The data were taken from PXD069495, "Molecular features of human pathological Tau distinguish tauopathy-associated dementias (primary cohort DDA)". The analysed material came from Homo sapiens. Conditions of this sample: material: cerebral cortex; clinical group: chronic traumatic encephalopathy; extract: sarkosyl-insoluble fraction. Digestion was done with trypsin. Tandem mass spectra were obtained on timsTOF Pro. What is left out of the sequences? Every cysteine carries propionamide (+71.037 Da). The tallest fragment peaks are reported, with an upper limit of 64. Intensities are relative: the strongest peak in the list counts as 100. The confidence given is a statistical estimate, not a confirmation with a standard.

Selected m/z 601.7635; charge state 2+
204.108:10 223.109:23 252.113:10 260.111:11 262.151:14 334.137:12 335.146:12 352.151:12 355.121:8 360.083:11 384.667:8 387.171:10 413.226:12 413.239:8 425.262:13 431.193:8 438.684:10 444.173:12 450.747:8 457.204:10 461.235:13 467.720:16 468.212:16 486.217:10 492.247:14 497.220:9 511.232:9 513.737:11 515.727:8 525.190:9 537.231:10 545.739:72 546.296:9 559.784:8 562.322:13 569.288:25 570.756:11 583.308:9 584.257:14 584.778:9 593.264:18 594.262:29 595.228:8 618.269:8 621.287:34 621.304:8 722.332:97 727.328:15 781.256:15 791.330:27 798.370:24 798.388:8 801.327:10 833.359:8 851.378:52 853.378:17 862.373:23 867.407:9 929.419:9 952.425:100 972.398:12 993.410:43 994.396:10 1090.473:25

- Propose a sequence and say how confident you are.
  * SYTETETESR | very high, 99%

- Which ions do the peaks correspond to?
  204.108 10 unassigned
223.109 23 a2
252.113 10 unassigned
260.111 11 unassigned
262.151 14 y2
334.137 12 b3-H2O
335.146 12 unassigned
352.151 12 b3
355.121 8 unassigned
360.083 11 unassigned
384.667 8 unassigned
387.171 10 unassigned
413.226 12 unassigned
413.239 8 unassigned
425.262 13 unassigned
431.193 8 unassigned
438.684 10 unassigned
444.173 12 unassigned
450.747 8 unassigned
457.204 10 unassigned
461.235 13 unassigned
467.720 16 unassigned
468.212 16 unassigned
486.217 10 unassigned
492.247 14 y4
497.220 9 unassigned
511.232 9 unassigned
513.737 11 unassigned
515.727 8 unassigned
525.190 9 unassigned
537.231 10 unassigned
545.739 72 unassigned
546.296 9 unassigned
559.784 8 unassigned
562.322 13 unassigned
569.288 25 unassigned
570.756 11 unassigned
583.308 9 unassigned
584.257 14 unassigned
584.778 9 unassigned
593.264 18 unassigned
594.262 29 unassigned
595.228 8 unassigned
618.269 8 unassigned
621.287 34 y5
621.304 8 unassigned
722.332 97 y6
727.328 15 unassigned
781.256 15 unassigned
791.330 27 unassigned
798.370 24 unassigned
798.388 8 unassigned
801.327 10 unassigned
833.359 8 y7-H2O
851.378 52 y7
853.378 17 unassigned
862.373 23 unassigned
867.407 9 unassigned
929.419 9 unassigned
952.425 100 y8
972.398 12 unassigned
993.410 43 unassigned
994.396 10 unassigned
1090.473 25 unassigned

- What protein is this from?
  Ankyrin-2 (ANK2, Q01484), residues 3409 to 3418.

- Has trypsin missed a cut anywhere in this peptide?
  No site was missed.

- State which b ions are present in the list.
  b3.